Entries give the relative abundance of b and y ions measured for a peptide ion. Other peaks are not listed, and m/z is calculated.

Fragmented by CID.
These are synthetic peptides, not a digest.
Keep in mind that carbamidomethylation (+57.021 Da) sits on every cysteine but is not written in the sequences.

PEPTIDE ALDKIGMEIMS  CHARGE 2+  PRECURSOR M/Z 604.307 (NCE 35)
picco 185.128: 2 <b2>
picco 237.090: 13 <y2>
picco 300.155: 2 <b3>
picco 350.174: 4 <y3>
picco 365.202: 1 <b7++>
picco 428.250: 9 <b4>
picco 479.217: 9 <y4>
picco 486.265: 36 <b9++>
picco 512.246: 1 <y9++>
picco 541.334: 14 <b5>
picco 551.785: 100 <b10++>
picco 598.356: 2 <b6>
picco 610.258: 1 <y5>
picco 667.279: 6 <y6>
picco 729.396: 15 <b7>
picco 780.363: 5 <y7>
picco 858.439: 17 <b8>
picco 908.458: 3 <y8>
picco 971.523: 58 <b9>
picco 1023.485: 11 <y9>
picco 1102.563: 2 <b10>

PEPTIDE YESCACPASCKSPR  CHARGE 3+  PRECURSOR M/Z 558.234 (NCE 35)
picco 175.119: 1 <y1>
picco 180.106: 1 <y3++>
picco 244.153: 1 <y4++>
picco 272.172: 1 <y2>
picco 293.113: 16 <b2>
picco 324.168: 1 <y5++>
picco 359.204: 1 <y3>
picco 367.684: 1 <y6++>
picco 380.145: 2 <b3>
picco 451.729: 6 <y8++>
picco 487.299: 1 <y4>
picco 531.745: 7 <y9++>
picco 540.176: 3 <b4>
picco 567.263: 5 <y10++>
picco 611.213: 1 <b5>
picco 647.279: 9 <y11++>
picco 647.329: 9 <y5>
picco 690.794: 100 <y12++>
picco 701.265: 1 <b12++>
picco 734.361: 1 <y6>
picco 755.316: 6 <y13++>
picco 771.244: 1 <b6>
picco 805.398: 1 <y7>
picco 868.296: 1 <b7>
picco 902.451: 1 <y8>
picco 939.333: 1 <b8>
picco 1026.366: 1 <b9>
picco 1062.482: 1 <y9>
picco 1133.519: 1 <y10>
picco 1186.396: 1 <b10>

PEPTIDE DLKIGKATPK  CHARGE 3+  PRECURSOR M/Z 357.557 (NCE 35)
picco 122.586: 1 <y2++>
picco 179.110: 1 <b3++>
picco 208.629: 1 <y4++>
picco 235.652: 1 <b4++>
picco 272.676: 2 <y5++>
picco 363.729: 8 <b7++>
picco 416.250: 70 <y4>
picco 462.779: 29 <b9++>
picco 470.297: 39 <b4>
picco 478.319: 100 <y9++>
picco 527.319: 22 <b5>
picco 544.345: 16 <y5>
picco 601.367: 62 <y6>
picco 655.414: 16 <b6>
picco 714.451: 47 <y7>
picco 726.451: 2 <b7>
picco 827.499: 4 <b8>
picco 842.546: 1 <y8>

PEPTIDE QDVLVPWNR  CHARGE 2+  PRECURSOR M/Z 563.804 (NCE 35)
picco 175.119: 1 <y1>
picco 244.093: 4 <b2>
picco 289.162: 1 <y2>
picco 336.185: 1 <y5++>
picco 343.161: 9 <b3>
picco 392.727: 1 <y6++>
picco 442.261: 2 <y7++>
picco 456.245: 8 <b4>
picco 475.241: 1 <y3>
picco 555.314: 94 <b5>
picco 572.294: 100 <y4>
picco 652.366: 1 <b6>
picco 671.362: 15 <y5>
picco 784.446: 13 <y6>
picco 838.446: 1 <b7>
picco 883.515: 5 <y7>
picco 952.489: 1 <b8>
picco 998.542: 1 <y8>

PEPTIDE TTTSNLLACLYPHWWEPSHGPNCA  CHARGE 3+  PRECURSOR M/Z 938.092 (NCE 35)
picco 304.150: 1 <b3>
picco 391.182: 1 <b4>
picco 461.181: 1 <y4>
picco 484.698: 1 <y9++>
picco 518.203: 4 <y5>
picco 618.309: 4 <b6>
picco 655.262: 1 <y6>
picco 670.777: 4 <y11++>
picco 731.393: 6 <b7>
picco 742.294: 1 <y7>
picco 787.833: 100 <y13++>
picco 802.430: 6 <b8>
picco 829.903: 5 <b14++>
picco 839.346: 21 <y8>
picco 968.389: 7 <y9>
picco 987.464: 5 <b16++>
picco 1041.441: 86 <y17++>
picco 1075.545: 13 <b10>
picco 1079.507: 1 <b18++>
picco 1148.036: 4 <b19++>
picco 1154.468: 15 <y10>
picco 1154.525: 15 <y19++>
picco 1176.547: 5 <b20++>
picco 1211.546: 22 <y20++>
picco 1238.609: 14 <b11>
picco 1340.548: 2 <y11>
picco 1362.110: 2 <b23++>
picco 1472.720: 1 <b13>
picco 1574.659: 1 <y13>

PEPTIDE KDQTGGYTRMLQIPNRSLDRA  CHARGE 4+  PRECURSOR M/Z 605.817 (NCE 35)
picco 181.095: 1 <y3++>
picco 237.121: 1 <b4++>
picco 237.637: 1 <y4++>
picco 239.805: 1 <y6+++>
picco 244.129: 4 <b2>
picco 246.156: 11 <y2>
picco 277.819: 1 <y7+++>
picco 281.153: 1 <y5++>
picco 294.143: 1 <b6++>
picco 310.170: 1 <y8+++>
picco 347.865: 1 <y9+++>
picco 359.204: 1 <y6++>
picco 361.183: 1 <y3>
picco 372.188: 1 <b3>
picco 380.182: 1 <b10+++>
picco 416.225: 1 <y7++>
picco 426.198: 1 <b8++>
picco 428.246: 1 <y11+++>
picco 464.752: 3 <y8++>
picco 471.926: 2 <y12+++>
picco 473.235: 2 <b4>
picco 474.267: 2 <y4>
picco 498.257: 1 <b13+++>
picco 504.249: 5 <b9++>
picco 521.294: 2 <y9++>
picco 523.960: 2 <y13+++>
picco 530.257: 2 <b5>
picco 530.608: 2 <b14+++>
picco 557.642: 3 <y14+++>
picco 561.299: 12 <y5>
picco 568.623: 3 <b15+++>
picco 569.769: 6 <b10++>
picco 585.323: 7 <y10++>
picco 587.278: 9 <b6>
picco 611.997: 2 <y15+++>
picco 620.656: 3 <b16+++>
picco 626.311: 6 <b11++>
picco 631.004: 9 <y16+++>
picco 641.865: 7 <y11++>
picco 650.011: 38 <y17+++>
picco 683.693: 54 <y18+++>
picco 687.362: 3 <b18+++>
picco 690.340: 9 <b12++>
picco 707.385: 13 <y12++>
picco 717.400: 1 <y6>
picco 725.704: 13 <b19+++>
picco 726.380: 100 <y19+++>
picco 746.882: 3 <b13++>
picco 750.342: 9 <b7>
picco 777.738: 4 <b20+++>
picco 785.436: 1 <y13++>
picco 795.409: 2 <b14++>
picco 831.443: 1 <y7>
picco 852.430: 4 <b15++>
picco 917.491: 1 <y15++>
picco 928.496: 1 <y8>
picco 930.481: 1 <b16++>
picco 974.513: 1 <y17++>
picco 1007.490: 1 <b9>
picco 1025.036: 8 <y18++>
picco 1030.539: 1 <b18++>
picco 1041.580: 1 <y9>
picco 1138.531: 1 <b10>
picco 1169.639: 1 <y10>
picco 1251.615: 1 <b11>
picco 1703.853: 1 <b15>

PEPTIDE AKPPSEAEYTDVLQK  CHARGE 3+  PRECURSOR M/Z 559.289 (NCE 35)
picco 197.626: 1 <b4++>
picco 200.139: 12 <b2>
picco 241.142: 1 <b5++>
picco 244.166: 2 <y4++>
picco 275.171: 3 <y2>
picco 297.192: 1 <b3>
picco 305.663: 1 <b6++>
picco 341.182: 3 <b7++>
picco 352.203: 5 <y6++>
picco 388.255: 6 <y3>
picco 394.245: 1 <b4>
picco 405.703: 11 <b8++>
picco 433.735: 16 <y7++>
picco 481.277: 1 <b5>
picco 487.235: 24 <b9++>
picco 487.324: 24 <y4>
picco 498.256: 3 <y8++>
picco 533.774: 4 <y9++>
picco 537.759: 9 <b10++>
picco 595.272: 5 <b11++>
picco 598.296: 1 <y10++>
picco 602.351: 19 <y5>
picco 610.320: 3 <b6>
picco 641.812: 1 <y11++>
picco 644.806: 4 <b12++>
picco 681.357: 5 <b7>
picco 690.338: 1 <y12++>
picco 701.348: 9 <b13++>
picco 703.398: 29 <y6>
picco 738.864: 100 <y13++>
picco 765.378: 10 <b14++>
picco 802.912: 1 <y14++>
picco 810.399: 13 <b8>
picco 866.462: 17 <y7>
picco 973.463: 3 <b9>
picco 995.504: 2 <y8>
picco 1066.542: 1 <y9>
picco 1074.510: 1 <b10>
picco 1189.537: 1 <b11>
picco 1288.606: 1 <b12>
picco 1401.690: 1 <b13>

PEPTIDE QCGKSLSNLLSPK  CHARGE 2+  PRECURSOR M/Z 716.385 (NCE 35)
picco 244.166: 40 <y2>
picco 289.096: 13 <b2>
picco 331.198: 74 <y3>
picco 336.208: 4 <y6++>
picco 337.668: 2 <b6++>
picco 346.118: 6 <b3>
picco 381.184: 6 <b7++>
picco 436.266: 8 <y8++>
picco 438.206: 8 <b8++>
picco 444.282: 25 <y4>
picco 474.213: 10 <b4>
picco 551.290: 15 <b10++>
picco 557.366: 16 <y5>
picco 561.245: 6 <b5>
picco 572.340: 60 <y11++>
picco 594.806: 14 <b11++>
picco 643.332: 30 <b12++>
picco 652.356: 97 <y12++>
picco 671.409: 47 <y6>
picco 674.329: 30 <b6>
picco 758.441: 54 <y7>
picco 761.361: 8 <b7>
picco 871.525: 43 <y8>
picco 875.404: 7 <b8>
picco 958.557: 100 <y9>
picco 988.488: 16 <b9>
picco 1086.652: 12 <y10>
picco 1101.572: 24 <b10>
picco 1143.673: 40 <y11>
picco 1188.604: 28 <b11>
picco 1285.657: 9 <b12>
picco 1303.704: 10 <y12>

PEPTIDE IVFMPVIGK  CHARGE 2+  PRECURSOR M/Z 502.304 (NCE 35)
picco 147.113: 1 <y1>
picco 204.134: 1 <y2>
picco 213.160: 29 <b2>
picco 257.173: 1 <y5++>
picco 317.218: 1 <y3>
picco 360.228: 5 <b3>
picco 396.228: 5 <y7++>
picco 416.287: 1 <y4>
picco 445.762: 2 <y8++>
picco 491.269: 4 <b4>
picco 513.340: 9 <y5>
picco 588.321: 1 <b5>
picco 644.380: 8 <y6>
picco 687.390: 1 <b6>
picco 791.448: 100 <y7>
picco 800.474: 2 <b7>
picco 857.495: 1 <b8>
picco 890.517: 2 <y8>

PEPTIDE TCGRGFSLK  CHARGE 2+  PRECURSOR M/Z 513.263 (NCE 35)
picco 147.113: 6 <y1>
picco 260.197: 8 <y2>
picco 262.086: 7 <b2>
picco 266.618: 1 <b5++>
picco 276.163: 1 <y5++>
picco 319.107: 1 <b3>
picco 340.153: 1 <b6++>
picco 347.229: 10 <y3>
picco 382.724: 4 <y7++>
picco 440.211: 2 <b8++>
picco 462.740: 12 <y8++>
picco 475.208: 8 <b4>
picco 494.297: 5 <y4>
picco 532.230: 2 <b5>
picco 551.319: 6 <y5>
picco 679.298: 16 <b6>
picco 707.420: 1 <y6>
picco 764.441: 30 <y7>
picco 766.330: 24 <b7>
picco 879.414: 100 <b8>
picco 924.472: 1 <y8>

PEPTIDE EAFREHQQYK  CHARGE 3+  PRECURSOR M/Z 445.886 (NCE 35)
picco 147.113: 19 <y1>
picco 201.087: 3 <b2>
picco 219.621: 1 <y3++>
picco 283.650: 9 <y4++>
picco 310.176: 10 <y2>
picco 317.153: 6 <b5++>
picco 348.155: 2 <b3>
picco 352.180: 18 <y5++>
picco 385.683: 29 <b6++>
picco 416.701: 14 <y6++>
picco 438.235: 44 <y3>
picco 449.712: 3 <b7++>
picco 494.752: 9 <y7++>
picco 513.741: 19 <b8++>
picco 566.293: 34 <y4>
picco 568.286: 64 <y8++>
picco 595.273: 100 <b9++>
picco 603.804: 47 <y9++>
picco 633.299: 3 <b5>
picco 703.352: 1 <y5>
picco 770.358: 3 <b6>
picco 832.395: 1 <y6>
picco 898.417: 1 <b7>

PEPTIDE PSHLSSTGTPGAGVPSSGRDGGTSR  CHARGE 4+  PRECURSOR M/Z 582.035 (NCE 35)
picco 175.119: 1 <y1>
picco 182.103: 1 <y3++>
picco 185.092: 1 <b2>
picco 218.121: 1 <b4++>
picco 239.124: 1 <y5++>
picco 250.128: 1 <y7+++>
picco 261.637: 1 <b5++>
picco 262.151: 1 <y2>
picco 269.135: 1 <y8+++>
picco 296.638: 1 <y6++>
picco 298.146: 1 <y9+++>
picco 305.153: 1 <b6++>
picco 322.151: 1 <b3>
picco 327.157: 1 <y10+++>
picco 355.677: 1 <b7++>
picco 359.508: 5 <y11+++>
picco 363.199: 1 <y3>
picco 374.688: 1 <y7++>
picco 384.188: 1 <b8++>
picco 392.530: 1 <y12+++>
picco 403.199: 1 <y8++>
picco 420.220: 1 <y4>
picco 434.712: 2 <b9++>
picco 435.216: 3 <y14+++>
picco 435.235: 3 <b4>
picco 446.715: 1 <y9++>
picco 454.224: 1 <y15+++>
picco 477.242: 1 <y5>
picco 483.238: 1 <b10++>
picco 486.575: 100 <y16+++>
picco 490.231: 1 <y10++>
picco 511.749: 2 <b11++>
picco 520.257: 2 <y17+++>
picco 522.267: 2 <b5>
picco 538.758: 32 <y11++>
picco 539.264: 19 <y18+++>
picco 547.267: 6 <b12++>
picco 588.292: 1 <y12++>
picco 592.269: 1 <y6>
picco 609.299: 1 <b6>
picco 616.803: 24 <y13++>
picco 616.966: 24 <b20+++>
picco 625.312: 12 <b14++>
picco 630.968: 1 <y21+++>
picco 635.973: 1 <b21+++>
picco 652.321: 2 <y14++>
picco 654.980: 1 <b22+++>
picco 668.663: 1 <y22+++>
picco 673.839: 1 <b15++>
picco 680.832: 12 <y15++>
picco 710.347: 1 <b7>
picco 714.349: 1 <y23+++>
picco 717.355: 1 <b16++>
picco 717.674: 1 <b24+++>
picco 729.358: 29 <y16++>
picco 743.360: 1 <y24+++>
picco 767.368: 1 <b8>
picco 779.882: 1 <y17++>
picco 789.381: 1 <b18++>
picco 805.391: 1 <y8>
picco 808.393: 1 <y18++>
picco 858.917: 1 <y19++>
picco 867.432: 1 <b19++>
picco 868.416: 20 <b9>
picco 892.423: 1 <y9>
picco 902.433: 1 <y20++>
picco 965.469: 1 <b10>
picco 979.455: 1 <y10>
picco 1002.491: 1 <y22++>
picco 1022.490: 1 <b11>
picco 1032.491: 1 <b23++>
picco 1076.007: 1 <b24++>
picco 1076.508: 1 <y11>
picco 1093.527: 1 <b12>
picco 1150.549: 1 <b13>
picco 1232.598: 1 <y13>
picco 1249.617: 1 <b14>

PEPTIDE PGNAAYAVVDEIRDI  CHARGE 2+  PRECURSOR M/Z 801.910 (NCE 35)
picco 247.129: 1 <y2>
picco 269.124: 12 <b3>
picco 340.162: 13 <b4>
picco 403.230: 19 <y3>
picco 411.199: 14 <b5>
picco 430.230: 1 <y7++>
picco 515.282: 1 <y9++>
picco 516.314: 29 <y4>
picco 574.262: 18 <b6>
picco 632.333: 1 <y11++>
picco 645.299: 59 <b7>
picco 645.357: 59 <y5>
picco 678.849: 37 <b13++>
picco 736.362: 69 <b14++>
picco 744.367: 33 <b8>
picco 753.383: 1 <y14++>
picco 760.384: 57 <y6>
picco 843.436: 20 <b9>
picco 859.452: 93 <y7>
picco 958.463: 96 <b10>
picco 958.520: 96 <y8>
picco 1029.557: 100 <y9>
picco 1087.505: 10 <b11>
picco 1192.621: 83 <y10>
picco 1200.589: 10 <b12>
picco 1263.658: 36 <y11>
picco 1334.695: 8 <y12>
picco 1356.691: 1 <b13>
picco 1448.738: 3 <y13>
picco 1471.718: 1 <b14>
picco 1505.759: 3 <y14>

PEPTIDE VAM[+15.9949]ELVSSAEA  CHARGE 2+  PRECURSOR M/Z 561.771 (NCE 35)
picco 219.098: 3 <y2>
picco 290.135: 3 <y3>
picco 318.148: 1 <b3>
picco 377.167: 6 <y4>
picco 447.191: 4 <b4>
picco 464.199: 85 <y5>
picco 659.343: 100 <b6>
picco 676.351: 3 <y7>
picco 746.375: 7 <b7>
picco 805.394: 1 <y8>
picco 833.407: 2 <b8>
picco 904.444: 6 <b9>
picco 952.429: 1 <y9>
picco 1033.487: 2 <b10>